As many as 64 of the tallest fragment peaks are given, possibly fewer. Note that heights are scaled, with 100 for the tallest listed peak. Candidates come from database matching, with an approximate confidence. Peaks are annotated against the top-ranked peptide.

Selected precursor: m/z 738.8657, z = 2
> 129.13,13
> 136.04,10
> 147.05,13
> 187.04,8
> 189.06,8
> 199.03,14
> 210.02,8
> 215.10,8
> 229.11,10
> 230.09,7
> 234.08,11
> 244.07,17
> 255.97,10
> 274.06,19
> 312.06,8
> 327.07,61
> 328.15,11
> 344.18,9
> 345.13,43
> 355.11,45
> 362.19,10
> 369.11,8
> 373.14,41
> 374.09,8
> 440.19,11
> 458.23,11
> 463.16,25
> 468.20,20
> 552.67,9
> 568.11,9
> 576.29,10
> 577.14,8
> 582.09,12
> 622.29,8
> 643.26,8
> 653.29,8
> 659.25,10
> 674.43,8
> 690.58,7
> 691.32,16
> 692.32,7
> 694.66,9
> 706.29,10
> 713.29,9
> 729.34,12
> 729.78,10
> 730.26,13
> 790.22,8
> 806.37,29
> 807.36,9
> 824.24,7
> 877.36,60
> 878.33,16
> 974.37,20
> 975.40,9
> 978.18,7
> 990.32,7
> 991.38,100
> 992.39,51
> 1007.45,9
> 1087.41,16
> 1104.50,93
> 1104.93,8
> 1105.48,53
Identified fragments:
ion	m/z
y1	147.05
y2	234.08
y3	362.19
y4	463.16
y5	576.29
y6	691.32
y7	806.37
y8	877.36
y9	991.38
y10	1104.50
y10(2+)	552.67
y13(2+)	674.43
b3	274.06
b4	373.14
y1-18	129.13
y3-18	344.18
y9-17	974.37
b2-18	199.03
b3-18	255.97
b4-18	355.11
b5-18	468.20
b7-18	653.29
a2	189.06
a5	458.23
a7	643.26
a4 or y3-17	345.13
parent-18(2+)	729.78
b4 isotope	374.09
y6 isotope	692.32
y7 isotope	807.36
y8 isotope	878.33
y9-17 isotope	975.40
y9 isotope	992.39
Proposed peptide: ESGVINADDLTQSK (99%)
PTMs: none | Chemical formula: C60H101N17O26 | Calculated monoisotopic mass: 1475.7104 Da | Precursor mass error: +4.4 ppm

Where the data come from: Sample details: organism: marine plankton community; material: filtered near-surface seawater particles. Proteins were subjected to digestion with trypsin. Note that the instrument was Orbitrap Fusion. MS2 resolution: low (0.5 m/z tolerance).